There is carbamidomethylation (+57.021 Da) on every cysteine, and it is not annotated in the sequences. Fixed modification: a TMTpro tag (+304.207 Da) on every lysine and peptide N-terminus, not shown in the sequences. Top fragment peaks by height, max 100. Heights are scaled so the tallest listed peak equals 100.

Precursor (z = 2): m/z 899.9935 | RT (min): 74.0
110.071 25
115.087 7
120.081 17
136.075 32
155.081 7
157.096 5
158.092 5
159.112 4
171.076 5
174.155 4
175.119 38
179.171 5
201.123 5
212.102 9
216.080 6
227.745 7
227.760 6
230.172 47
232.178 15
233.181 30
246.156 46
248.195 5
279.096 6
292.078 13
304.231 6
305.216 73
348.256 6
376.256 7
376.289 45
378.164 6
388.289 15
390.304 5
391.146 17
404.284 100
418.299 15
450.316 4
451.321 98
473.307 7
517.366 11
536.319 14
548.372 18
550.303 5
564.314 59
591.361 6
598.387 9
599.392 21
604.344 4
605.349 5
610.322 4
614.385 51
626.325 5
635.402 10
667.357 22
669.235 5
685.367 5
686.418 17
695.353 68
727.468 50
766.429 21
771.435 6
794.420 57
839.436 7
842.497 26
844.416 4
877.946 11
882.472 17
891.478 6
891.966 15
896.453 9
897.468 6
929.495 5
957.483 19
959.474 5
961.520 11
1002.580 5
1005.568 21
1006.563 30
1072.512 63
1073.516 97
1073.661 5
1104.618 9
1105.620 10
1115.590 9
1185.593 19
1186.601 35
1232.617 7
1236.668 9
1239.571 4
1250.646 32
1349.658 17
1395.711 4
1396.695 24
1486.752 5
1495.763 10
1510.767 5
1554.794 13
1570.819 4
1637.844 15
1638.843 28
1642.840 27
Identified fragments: y1 +K at 451.32 | y2 +Y at 614.39 | y3 +L at 727.47 | y4 +D at 842.50 | y5 +Y at 1005.57 | y6 +V at 1104.62 | y8 +CM at 1395.71 | b1 +V at 404.28 | b2 +C at 564.31 | b3 +M at 695.35 | b4 +V at 794.42 | b5 +Y at 957.48 | b6 +D at 1072.51 | b7 +L at 1185.59 | a1 at 376.29 | a2 at 536.32 | a3 at 667.36 | a4 at 766.43 | a5 at 929.50 | precursor-NH3++ at 891.48 | internal-YD at 279.10 | internal-CM at 292.08 | internal-VYD at 378.16 | internal-CMV at 391.15 | Y immonium at 136.08 | tag ion at 305.22 | y6 iso1 at 1105.62
Likeliest peptide: VCMVYDLYK - very strong
PTMs: only the fixed ones
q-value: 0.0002
Protein match: Bifunctional purine biosynthesis protein ATIC (ATIC, P31939)
Measured neutral mass: 1797.972 Da
Stretches of unproven order: none

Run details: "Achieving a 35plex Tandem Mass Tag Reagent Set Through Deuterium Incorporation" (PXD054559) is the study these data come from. Species: Homo sapiens. Sample details: material: cells. The proteins were cleaved with trypsin. How were the ions fragmented? By HCD.